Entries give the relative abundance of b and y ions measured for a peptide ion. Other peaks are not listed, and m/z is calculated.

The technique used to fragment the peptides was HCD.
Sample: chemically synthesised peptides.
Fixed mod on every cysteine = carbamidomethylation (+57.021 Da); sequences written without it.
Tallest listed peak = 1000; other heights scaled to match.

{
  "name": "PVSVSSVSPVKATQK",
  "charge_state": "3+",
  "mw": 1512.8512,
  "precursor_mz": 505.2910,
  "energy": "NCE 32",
  "mz": [147.113, 197.128, 275.171, 284.160, 288.179, 376.219, 383.229, 386.240, 429.756, 447.256, 470.261, 479.290, 522.806, 557.293, 566.322, 569.827, 575.351, 615.856, 620.351, 656.361, 659.372, 674.420, 708.906, 743.393, 771.472, 858.504, 957.573, 1044.605, 1131.637, 1230.705],
  "intensity": [203, 663, 54, 291, 33, 110, 75, 471, 392, 222, 69, 73, 156, 189, 609, 11, 309, 174, 40, 36, 1000, 112, 265, 35, 720, 601, 104, 111, 233, 10],
  "assignment": ["y1", "b2", "y2", "b3", "y5 2+", "y3", "b4", "y7 2+", "y8 2+", "y4", "b5", "y9 2+", "y10 2+", "b6", "y11 2+", "b12 2+", "y5", "y12 2+", "b13 2+", "b7", "y13 2+", "y6", "y14 2+", "b8", "y7", "y8", "y9", "y10", "y11", "y12"]
}

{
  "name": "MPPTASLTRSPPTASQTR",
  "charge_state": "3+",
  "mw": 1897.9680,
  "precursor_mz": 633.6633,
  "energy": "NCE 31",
  "mz": [175.119, 229.101, 429.227, 601.318, 657.860, 663.342, 701.376, 736.894, 760.395, 787.418, 799.402, 835.945, 857.448, 884.471, 944.480],
  "intensity": [78, 47, 16, 47, 18, 27, 75, 135, 24, 154, 13, 1000, 63, 173, 20],
  "assignment": ["y1", "b2", "y8 2+", "y11 2+", "y12 2+", "y6", "y13 2+", "y14 2+", "y7", "y15 2+", "b8", "y16 2+", "y8", "y17 2+", "y9"]
}

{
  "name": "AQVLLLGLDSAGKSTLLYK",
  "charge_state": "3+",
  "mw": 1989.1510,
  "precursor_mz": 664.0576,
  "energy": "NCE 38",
  "mz": [147.113, 200.103, 299.171, 310.176, 412.255, 423.260, 490.792, 525.340, 534.308, 536.344, 591.822, 637.392, 648.364, 676.875, 677.390, 724.424, 733.417, 789.959, 846.501, 852.519, 909.540, 922.530, 980.578, 1067.609, 1182.636, 1352.742, 1353.774, 1465.826],
  "intensity": [234, 1000, 306, 249, 74, 91, 22, 23, 55, 40, 65, 31, 67, 137, 116, 129, 159, 52, 29, 33, 141, 23, 78, 109, 124, 131, 83, 61],
  "assignment": ["y1", "b2", "b3", "y2", "b4", "y3", "y9 2+", "b5", "y10 2+", "y4", "y11 2+", "y5", "y12 2+", "y13 2+", "b14 2+", "y6", "y14 2+", "y15 2+", "y16 2+", "y7", "y8", "b18 2+", "y9", "y10", "y11", "y13", "b14", "y14"]
}

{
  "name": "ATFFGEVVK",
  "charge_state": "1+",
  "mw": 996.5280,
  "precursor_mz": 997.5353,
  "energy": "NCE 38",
  "mz": [147.113, 173.092, 246.181, 320.160, 345.250, 467.229, 474.292, 524.250, 531.314, 653.293, 678.382],
  "intensity": [1000, 357, 963, 402, 471, 127, 129, 220, 443, 266, 203],
  "assignment": ["y1", "b2", "y2", "b3", "y3", "b4", "y4", "b5", "y5", "b6", "y6"]
}

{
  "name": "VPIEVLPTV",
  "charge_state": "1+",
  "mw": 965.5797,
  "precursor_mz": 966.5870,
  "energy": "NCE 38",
  "mz": [118.086, 197.128, 219.134, 310.213, 316.187, 429.271, 439.255, 538.324, 651.408],
  "intensity": [2, 174, 50, 88, 124, 19, 1000, 139, 10],
  "assignment": ["y1", "b2", "y2", "b3", "y3", "y4", "b4", "b5", "b6"]
}

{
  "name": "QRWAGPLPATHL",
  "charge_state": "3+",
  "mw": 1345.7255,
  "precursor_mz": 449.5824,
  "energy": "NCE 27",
  "mz": [132.102, 269.161, 269.653, 300.156, 348.682, 370.208, 374.721, 441.246, 538.298, 599.305, 809.442],
  "intensity": [242, 136, 340, 92, 249, 105, 44, 75, 1000, 745, 154],
  "assignment": ["y1", "y2", "y5 2+", "b5 2+", "b6 2+", "y3", "y7 2+", "y4", "y5", "b5", "b7"]
}

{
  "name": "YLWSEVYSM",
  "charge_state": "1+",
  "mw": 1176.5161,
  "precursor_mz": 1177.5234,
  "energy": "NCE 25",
  "mz": [150.058, 237.090, 277.155, 400.154, 463.234, 499.222, 550.266, 628.265, 679.309, 715.297, 778.377, 901.376, 941.440, 1028.472],
  "intensity": [6, 48, 142, 123, 290, 48, 199, 39, 610, 92, 1000, 138, 366, 165],
  "assignment": ["y1", "y2", "b2", "y3", "b3", "y4", "b4", "y5", "b5", "y6", "b6", "y7", "b7", "b8"]
}

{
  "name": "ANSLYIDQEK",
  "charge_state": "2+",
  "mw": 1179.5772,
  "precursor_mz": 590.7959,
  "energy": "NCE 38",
  "mz": [147.113, 186.087, 273.119, 276.155, 386.203, 398.198, 404.214, 519.241, 632.325, 777.378, 795.388, 908.472, 995.504],
  "intensity": [632, 782, 463, 267, 327, 34, 260, 831, 644, 28, 1000, 179, 204],
  "assignment": ["y1", "b2", "b3", "y2", "b4", "y6 2+", "y3", "y4", "y5", "b7", "y6", "y7", "y8"]
}